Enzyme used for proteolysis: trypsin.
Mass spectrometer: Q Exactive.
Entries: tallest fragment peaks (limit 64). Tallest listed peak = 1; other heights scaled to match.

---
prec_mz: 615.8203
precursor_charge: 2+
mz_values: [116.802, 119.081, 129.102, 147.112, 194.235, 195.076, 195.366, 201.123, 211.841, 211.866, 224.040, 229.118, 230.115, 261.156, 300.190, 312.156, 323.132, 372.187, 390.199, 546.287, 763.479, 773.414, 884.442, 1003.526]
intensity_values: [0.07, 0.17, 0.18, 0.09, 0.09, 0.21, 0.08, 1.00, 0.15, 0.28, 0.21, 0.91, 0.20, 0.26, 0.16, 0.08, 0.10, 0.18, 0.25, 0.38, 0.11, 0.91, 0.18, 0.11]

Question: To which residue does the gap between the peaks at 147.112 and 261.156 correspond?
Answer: The two peaks differ by 114.044; this matches asparagine (N), residue mass 114.043.

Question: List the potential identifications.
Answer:
1. VETQGGIGVENK 99%

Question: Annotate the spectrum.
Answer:
m/z 129.102: y1-H2O
m/z 147.112: y1
m/z 201.123: a2
m/z 229.118: b2
m/z 230.115: int(TQ)
m/z 261.156: y2
m/z 312.156: b3-H2O
m/z 372.187: y3-H2O
m/z 390.199: y3
m/z 546.287: y5
m/z 773.414: y8
m/z 884.442: y9-NH3

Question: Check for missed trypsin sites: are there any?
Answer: No site was missed.